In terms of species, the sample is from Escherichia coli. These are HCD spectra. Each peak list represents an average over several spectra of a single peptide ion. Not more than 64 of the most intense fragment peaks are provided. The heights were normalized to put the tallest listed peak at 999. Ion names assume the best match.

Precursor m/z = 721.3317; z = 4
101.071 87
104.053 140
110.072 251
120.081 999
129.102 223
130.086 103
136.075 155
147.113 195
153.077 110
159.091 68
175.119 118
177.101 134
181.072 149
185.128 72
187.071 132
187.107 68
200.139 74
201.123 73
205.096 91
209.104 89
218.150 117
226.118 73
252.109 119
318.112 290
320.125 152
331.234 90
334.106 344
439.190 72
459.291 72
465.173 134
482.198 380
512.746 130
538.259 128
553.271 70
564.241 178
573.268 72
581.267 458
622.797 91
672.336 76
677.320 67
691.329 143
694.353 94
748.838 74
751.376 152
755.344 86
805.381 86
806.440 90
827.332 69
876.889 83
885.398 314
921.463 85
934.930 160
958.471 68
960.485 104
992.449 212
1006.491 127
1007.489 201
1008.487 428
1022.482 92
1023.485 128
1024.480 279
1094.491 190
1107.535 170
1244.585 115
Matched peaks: y1 +K at 147.113 | y2 +A at 218.150 | y3 +L at 331.234 | y4 +Q at 459.291 | y7 +FAE at 806.440 | y8 +D at 921.463 | y10 +AD at 1107.535 | y11 +H at 1244.585 | y11(2+) at 622.797 | y12(2+) +H at 691.329 | y13(2+) +D at 748.838 | y14(2+) +L at 805.381 | y15(2+) +C[+57.0215] at 885.398 | y16(2+) +V at 934.930 | y17(2+) +D at 992.449 | y19(2+) +GF at 1094.491 | b2 +HA at 209.104 | y1-H2O at 129.102 | y1-NH3 at 130.086 | y2-H2O at 200.139 | y2-NH3 at 201.123 | y15-NH3(2+) at 876.889 | b4-H2O at 465.173 | b5-H2O at 564.241 | b6-H2O at 677.320 | internal GF-CO at 177.101 | internal LA at 185.128 | internal AD at 187.071 | internal GF at 205.096 | internal GFD at 320.125 | imm Q at 101.071 | imm H at 110.072 | imm F at 120.081
Putative peptide: HATE[+43.9898]VLGFDVC[+57.0215]LDHHADDFAEQLAK (confidence 99%)
Formula: C125H184N34O43S
Matched intensity: 52%
Protein: NADPH-dependent curcumin reductase (curA, P76113)
Position in protein: 189-213
Order not fixed by the main ion series: H1-A2, T3-L6, G7-F8, A16-D17, F19-E21